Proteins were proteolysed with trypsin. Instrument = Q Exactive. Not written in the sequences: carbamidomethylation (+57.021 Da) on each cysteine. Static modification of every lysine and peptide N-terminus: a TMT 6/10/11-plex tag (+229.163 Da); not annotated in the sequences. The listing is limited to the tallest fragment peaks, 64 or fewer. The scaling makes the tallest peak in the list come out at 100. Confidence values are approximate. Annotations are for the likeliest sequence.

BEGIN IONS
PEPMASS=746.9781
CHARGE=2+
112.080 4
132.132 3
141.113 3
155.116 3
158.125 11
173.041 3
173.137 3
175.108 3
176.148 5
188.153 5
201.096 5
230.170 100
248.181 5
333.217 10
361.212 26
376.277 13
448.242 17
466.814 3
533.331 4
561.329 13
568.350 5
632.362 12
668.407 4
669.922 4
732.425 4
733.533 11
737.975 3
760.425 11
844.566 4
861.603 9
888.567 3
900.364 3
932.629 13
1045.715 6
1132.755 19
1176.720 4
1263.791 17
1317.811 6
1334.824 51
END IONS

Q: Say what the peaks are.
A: 230.170 whole tag | 361.212 b1 | 1132.755 y6 | 448.242 b2 | 932.629 y4 | 376.277 y1 | 561.329 b3 | 632.362 b4 | 760.425 b5 | 733.533 y2 | 333.217 a1 | 861.603 y3 | 1045.715 y5 | 844.566 y3-NH3 | 732.425 a5 | 533.331 a3 | 737.975 p-H2O^2 | 466.814 y4^2

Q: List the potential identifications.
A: MSLAQKK [very high, 99%]